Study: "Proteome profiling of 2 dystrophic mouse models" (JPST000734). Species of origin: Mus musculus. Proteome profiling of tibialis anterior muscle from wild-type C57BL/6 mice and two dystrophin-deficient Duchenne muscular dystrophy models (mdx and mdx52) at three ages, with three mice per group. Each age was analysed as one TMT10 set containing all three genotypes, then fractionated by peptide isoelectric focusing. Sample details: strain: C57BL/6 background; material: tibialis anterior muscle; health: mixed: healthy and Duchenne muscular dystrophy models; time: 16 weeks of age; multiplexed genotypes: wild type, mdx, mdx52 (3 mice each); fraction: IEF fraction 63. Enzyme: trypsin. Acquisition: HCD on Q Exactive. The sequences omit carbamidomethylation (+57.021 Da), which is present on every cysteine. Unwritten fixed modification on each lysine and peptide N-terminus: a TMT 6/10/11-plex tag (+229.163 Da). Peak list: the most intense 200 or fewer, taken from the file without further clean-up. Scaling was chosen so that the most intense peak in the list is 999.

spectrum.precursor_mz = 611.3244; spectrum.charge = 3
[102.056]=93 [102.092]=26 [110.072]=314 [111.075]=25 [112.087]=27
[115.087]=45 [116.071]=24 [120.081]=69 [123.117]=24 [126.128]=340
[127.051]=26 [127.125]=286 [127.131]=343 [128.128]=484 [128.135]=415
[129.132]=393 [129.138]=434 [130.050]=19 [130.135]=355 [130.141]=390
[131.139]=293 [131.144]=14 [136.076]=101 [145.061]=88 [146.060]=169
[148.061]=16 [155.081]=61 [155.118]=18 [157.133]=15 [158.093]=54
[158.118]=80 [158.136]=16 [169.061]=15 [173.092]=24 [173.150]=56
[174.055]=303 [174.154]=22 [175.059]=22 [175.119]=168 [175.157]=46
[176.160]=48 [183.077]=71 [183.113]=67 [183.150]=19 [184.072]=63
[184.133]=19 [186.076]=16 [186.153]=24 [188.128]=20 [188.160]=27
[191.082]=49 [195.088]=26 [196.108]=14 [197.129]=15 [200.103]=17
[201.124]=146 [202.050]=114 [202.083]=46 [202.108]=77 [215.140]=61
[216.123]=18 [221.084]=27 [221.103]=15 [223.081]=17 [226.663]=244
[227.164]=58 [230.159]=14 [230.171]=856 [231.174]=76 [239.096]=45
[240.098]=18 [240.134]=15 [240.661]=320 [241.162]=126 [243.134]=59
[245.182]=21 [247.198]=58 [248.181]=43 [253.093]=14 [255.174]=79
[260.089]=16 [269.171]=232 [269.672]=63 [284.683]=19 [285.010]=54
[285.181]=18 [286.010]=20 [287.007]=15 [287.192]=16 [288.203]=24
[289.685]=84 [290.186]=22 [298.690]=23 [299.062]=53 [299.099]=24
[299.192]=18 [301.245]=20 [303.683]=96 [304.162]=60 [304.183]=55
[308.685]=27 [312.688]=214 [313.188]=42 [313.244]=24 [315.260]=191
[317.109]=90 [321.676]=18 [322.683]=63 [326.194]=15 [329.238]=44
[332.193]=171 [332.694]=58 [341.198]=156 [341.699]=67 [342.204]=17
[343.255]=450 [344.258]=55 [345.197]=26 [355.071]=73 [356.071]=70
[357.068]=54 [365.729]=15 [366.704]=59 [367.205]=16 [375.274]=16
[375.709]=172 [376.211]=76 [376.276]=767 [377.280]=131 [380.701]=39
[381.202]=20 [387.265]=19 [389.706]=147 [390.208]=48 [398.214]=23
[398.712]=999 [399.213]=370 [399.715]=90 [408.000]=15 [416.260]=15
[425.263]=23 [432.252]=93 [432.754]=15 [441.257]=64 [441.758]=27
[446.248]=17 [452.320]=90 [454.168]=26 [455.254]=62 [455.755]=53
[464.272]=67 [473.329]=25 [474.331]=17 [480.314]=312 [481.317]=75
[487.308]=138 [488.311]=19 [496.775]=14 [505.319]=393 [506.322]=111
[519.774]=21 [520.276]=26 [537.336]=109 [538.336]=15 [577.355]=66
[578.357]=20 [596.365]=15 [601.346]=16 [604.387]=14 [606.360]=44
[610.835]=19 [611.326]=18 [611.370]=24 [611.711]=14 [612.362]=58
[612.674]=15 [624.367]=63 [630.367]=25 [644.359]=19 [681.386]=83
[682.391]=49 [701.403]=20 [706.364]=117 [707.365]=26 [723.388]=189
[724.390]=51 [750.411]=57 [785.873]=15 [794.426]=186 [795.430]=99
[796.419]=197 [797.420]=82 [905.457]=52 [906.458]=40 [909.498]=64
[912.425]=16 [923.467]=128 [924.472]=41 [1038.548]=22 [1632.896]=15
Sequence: LHGSGDLEAW(+31.99)EK, probability 0.90
Mods: dioxidation on W10
Cleavages seen: 11 of 11
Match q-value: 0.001
Measured neutral mass: 1830.951 Da
Ion assignments: 102.056 -> imm E; 110.072 -> imm H; 111.075 -> imm H M+1; 126.128 -> reporter ion; 127.051 -> int(GS-H2O); 127.125 -> reporter ion; 127.131 -> reporter ion; 128.128 -> reporter ion; 128.135 -> reporter ion; 129.132 -> reporter ion; 129.138 -> reporter ion; 130.135 -> reporter ion; 130.141 -> reporter ion; 131.139 -> reporter ion; 131.144 -> reporter ion; 145.061 -> int(GS); 184.072 -> int(GSG-H2O); 195.088 -> int(HG); 202.083 -> int(GSG); 215.140 -> int(LE-CO); 230.171 -> intact tag; 231.174 -> intact tag M+1; 240.661 -> b(2)++; 241.162 -> b(2)++ M+1; 243.134 -> int(LE); 260.089 -> int(SGD); 269.171 -> b(3)++; 269.672 -> b(3)++ M+1; 303.683 -> b(4)-H2O++; 304.183 -> b(4)-H2O++ M+1; 312.688 -> b(4)++; 313.188 -> b(4)++ M+1; 315.260 -> a(1); 317.109 -> int(GSGD); 332.193 -> b(5)-H2O++; 332.694 -> b(5)-H2O++ M+1; 341.198 -> b(5)++; 341.699 -> b(5)++ M+1; 342.204 -> b(5)++ M+2; 343.255 -> b(1); 344.258 -> b(1) M+1; 376.276 -> y(1); 377.280 -> y(1) M+1; 389.706 -> b(6)-H2O++; 390.208 -> b(6)-H2O++ M+1; 398.712 -> b(6)++; 399.213 -> b(6)++ M+1; 399.715 -> b(6)++ M+2; 446.248 -> b(7)-H2O++; 452.320 -> a(2); 455.254 -> b(7)++; 455.755 -> b(7)++ M+1; 480.314 -> b(2); 481.317 -> b(2) M+1; 487.308 -> y(2)-H2O; 488.311 -> y(2)-H2O M+1; 505.319 -> y(2); 506.322 -> y(2) M+1; 519.774 -> b(8)++; 520.276 -> b(8)++ M+1; 537.336 -> b(3); 538.336 -> b(3) M+1; 606.360 -> b(4)-H2O; 611.326 -> precursor+++; 624.367 -> b(4); 681.386 -> b(5); 682.391 -> b(5) M+1; 706.364 -> y(3)-NH3; 707.365 -> y(3)-NH3 M+1; 723.388 -> y(3); 724.390 -> y(3) M+1; 794.426 -> y(4); 795.430 -> y(4) M+1; 796.419 -> b(6); 797.420 -> b(6) M+1; 905.457 -> y(5)-H2O; 906.458 -> y(5)-H2O M+1; 909.498 -> b(7); 923.467 -> y(5); 924.472 -> y(5) M+1; 1038.548 -> b(8)